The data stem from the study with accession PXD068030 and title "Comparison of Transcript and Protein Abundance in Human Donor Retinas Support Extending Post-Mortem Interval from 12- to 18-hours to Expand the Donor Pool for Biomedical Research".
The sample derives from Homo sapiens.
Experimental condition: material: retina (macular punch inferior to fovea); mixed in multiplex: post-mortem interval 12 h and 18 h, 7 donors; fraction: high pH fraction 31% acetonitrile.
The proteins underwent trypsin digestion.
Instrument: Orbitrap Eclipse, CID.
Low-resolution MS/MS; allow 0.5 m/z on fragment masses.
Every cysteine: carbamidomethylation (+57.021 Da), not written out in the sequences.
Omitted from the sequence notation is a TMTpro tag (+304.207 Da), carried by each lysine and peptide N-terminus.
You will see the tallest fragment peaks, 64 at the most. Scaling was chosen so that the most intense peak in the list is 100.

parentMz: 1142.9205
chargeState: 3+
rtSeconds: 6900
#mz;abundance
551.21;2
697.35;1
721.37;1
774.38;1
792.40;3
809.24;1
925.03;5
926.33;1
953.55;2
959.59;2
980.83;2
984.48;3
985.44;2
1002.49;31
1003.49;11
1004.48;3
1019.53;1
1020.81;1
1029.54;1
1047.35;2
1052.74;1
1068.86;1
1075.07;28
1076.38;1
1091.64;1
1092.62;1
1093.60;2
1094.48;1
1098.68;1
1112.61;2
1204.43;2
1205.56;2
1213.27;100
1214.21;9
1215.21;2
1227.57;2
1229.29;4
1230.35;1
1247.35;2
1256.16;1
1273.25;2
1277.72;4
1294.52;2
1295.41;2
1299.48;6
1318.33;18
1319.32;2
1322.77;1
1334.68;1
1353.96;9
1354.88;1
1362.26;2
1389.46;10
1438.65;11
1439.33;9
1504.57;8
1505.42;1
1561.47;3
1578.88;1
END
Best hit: NAATEDLWESLENASGKPIAAVMNTW
Match confidence: very likely, 90%
PTMs: only the fixed ones | Calculated monoisotopic mass: 3425.7423 Da | Precursor mass error: -0.8 ppm | Explained intensity: 58% | Backbone bonds with an ion: 7 of 25 | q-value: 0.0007 | Source protein: Puromycin-sensitive aminopeptidase (NPEPPS, P55786) | Location: 472-497 | Species: Homo sapiens | Cleavage: one end was not made by the enzyme | Residues whose order the peaks leave open: N1-A14, S15-K17, P18-I19, M23-N24, T25-W26
Ion assignments:
m/z 792.40: y_7
m/z 1002.49: y_9
m/z 925.03: b_14²⁺
m/z 1213.27: b_17²⁺
m/z 1318.33: b_19²⁺
m/z 1353.96: b_20²⁺
m/z 1389.46: b_21²⁺
m/z 1438.65: b_22²⁺
m/z 1561.47: b_24²⁺
m/z 984.48: y_9-H2O
m/z 959.59: b_15-H2O²⁺